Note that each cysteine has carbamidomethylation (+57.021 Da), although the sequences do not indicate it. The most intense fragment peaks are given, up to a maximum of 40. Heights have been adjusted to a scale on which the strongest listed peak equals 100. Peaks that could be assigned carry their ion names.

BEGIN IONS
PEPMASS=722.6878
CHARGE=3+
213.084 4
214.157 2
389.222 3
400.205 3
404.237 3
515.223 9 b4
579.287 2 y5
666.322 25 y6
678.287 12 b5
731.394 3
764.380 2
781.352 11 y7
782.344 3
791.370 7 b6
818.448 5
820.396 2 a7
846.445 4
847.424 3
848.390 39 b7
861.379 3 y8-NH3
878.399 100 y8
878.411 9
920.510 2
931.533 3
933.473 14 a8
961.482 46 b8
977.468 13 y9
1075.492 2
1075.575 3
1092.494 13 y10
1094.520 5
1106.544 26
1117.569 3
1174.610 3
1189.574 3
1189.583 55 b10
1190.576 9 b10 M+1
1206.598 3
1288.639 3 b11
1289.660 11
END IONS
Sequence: DRQDYLGLIDVPDSYSGPR, probability 99%
Chemical formula: C94H144N26O33
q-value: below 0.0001
Source protein: Serine/threonine-protein phosphatase with EF-hands (PPEF1, A0A8D1HS82)
Protein positions: 95-113
Species: Sus scrofa
Precursor neutral mass: 2165.042 Da
Order taken from the database: D1-D4, Y15-R19

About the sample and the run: Material from Sus scrofa domesticus was analysed. The sample: material: spermatozoa. The protease here was trypsin. Data acquired on TripleTOF 5600.